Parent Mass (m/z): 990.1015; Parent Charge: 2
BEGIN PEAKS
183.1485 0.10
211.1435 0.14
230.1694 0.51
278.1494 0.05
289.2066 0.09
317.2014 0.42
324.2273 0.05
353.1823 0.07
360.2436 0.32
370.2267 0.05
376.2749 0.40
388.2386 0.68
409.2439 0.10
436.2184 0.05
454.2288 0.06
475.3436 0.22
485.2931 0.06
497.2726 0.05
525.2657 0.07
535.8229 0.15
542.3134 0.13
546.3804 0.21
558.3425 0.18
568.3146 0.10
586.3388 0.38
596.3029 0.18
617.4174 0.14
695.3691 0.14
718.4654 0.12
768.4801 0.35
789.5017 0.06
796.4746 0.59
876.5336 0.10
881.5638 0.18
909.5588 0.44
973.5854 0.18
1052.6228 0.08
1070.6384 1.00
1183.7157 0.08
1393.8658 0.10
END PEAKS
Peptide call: (tmt)-SAPTPLLPPSATAAVK(tmt) [99%]
Error: +0.8 ppm; Intensity explained: 92%; Bond coverage: 14 of 15; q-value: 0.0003; From protein: KH domain-containing, RNA-binding, signal transduction-associated protein 1 (Khdrbs1, Q60749); Protein's organism: Mus musculus; Observed mass: 1978.188 Da; Termini: one end was not made by the enzyme
Labelled peaks:
m/z 1070.64: y9
m/z 388.24: b2
m/z 796.47: b6
m/z 230.17: cleaved tag
m/z 909.56: b7
m/z 317.20: b1
m/z 376.27: y1
m/z 586.34: b4
m/z 768.48: a6
m/z 360.24: a2
m/z 475.34: y2
m/z 546.38: y3
m/z 973.59: y8
m/z 881.56: a7
m/z 558.34: a4
m/z 535.82: y9^2
m/z 211.14: int(PL)
m/z 617.42: y4
m/z 718.47: y5
m/z 876.53: y7
m/z 409.24: int(PTPL)
m/z 183.15: int(PL-CO)
m/z 1393.87: y12
m/z 289.21: a1
m/z 1183.72: y10
m/z 1052.62: y9-H2O
m/z 525.27: int(PPSATA)
m/z 353.18: int(PPSA)
m/z 485.29: b3
m/z 454.23: int(PPSAT)
m/z 789.50: y6
m/z 370.23: b2-H2O
m/z 324.23: int(PLL)

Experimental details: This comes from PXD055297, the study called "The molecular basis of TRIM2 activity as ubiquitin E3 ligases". The study covers Homo sapiens and Mus musculus. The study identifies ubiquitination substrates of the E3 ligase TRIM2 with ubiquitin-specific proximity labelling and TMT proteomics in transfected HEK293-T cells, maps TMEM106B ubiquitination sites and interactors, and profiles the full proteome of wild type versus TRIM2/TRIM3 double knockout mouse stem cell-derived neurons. Sample details: method: TMT isobaric labelling, high pH reversed-phase fractionation, nanoLC-MS/MS DDA; fraction: fraction 3. Protease for the digest: trypsin. Note that fragmentation was by HCD.